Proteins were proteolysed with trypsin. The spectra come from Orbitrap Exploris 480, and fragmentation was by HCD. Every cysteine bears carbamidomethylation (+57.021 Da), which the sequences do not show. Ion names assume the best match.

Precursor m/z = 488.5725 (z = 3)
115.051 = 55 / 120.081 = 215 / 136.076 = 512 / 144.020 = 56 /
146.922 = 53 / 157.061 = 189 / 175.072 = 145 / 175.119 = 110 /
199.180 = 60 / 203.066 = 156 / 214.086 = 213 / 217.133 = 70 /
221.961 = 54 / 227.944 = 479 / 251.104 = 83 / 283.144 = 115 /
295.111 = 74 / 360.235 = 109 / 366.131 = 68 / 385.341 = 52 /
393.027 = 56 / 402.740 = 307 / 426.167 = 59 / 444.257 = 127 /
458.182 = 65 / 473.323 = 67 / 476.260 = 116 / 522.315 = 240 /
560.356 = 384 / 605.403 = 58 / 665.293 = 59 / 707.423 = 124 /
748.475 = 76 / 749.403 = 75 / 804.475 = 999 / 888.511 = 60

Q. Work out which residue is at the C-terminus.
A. Arginine, written R.

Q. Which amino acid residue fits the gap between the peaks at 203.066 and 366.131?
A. gap=163.065; residue=tyrosine (Y); residue mass=163.063

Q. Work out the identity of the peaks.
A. 804.475 is y7, 136.076 is imm(Y), 560.356 is y5, 402.740 is y7++, 120.081 is imm(F), 203.066 is b2, 175.072 is a2, 444.257 is y8-CH4SO++, 707.423 is y6, 476.260 is y8++, 175.119 is y1, 360.235 is y3, 295.111 is int(FM[Oxidation]), 366.131 is b3, 473.323 is y4, 426.167 is int(DYF)

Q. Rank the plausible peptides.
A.
1. SDYFM[Oxidation]PFSIGKR: 99%

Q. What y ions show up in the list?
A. y1, y3, y4, y5, y6, y7 and y8.

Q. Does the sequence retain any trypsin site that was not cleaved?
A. 1 in total, after K11.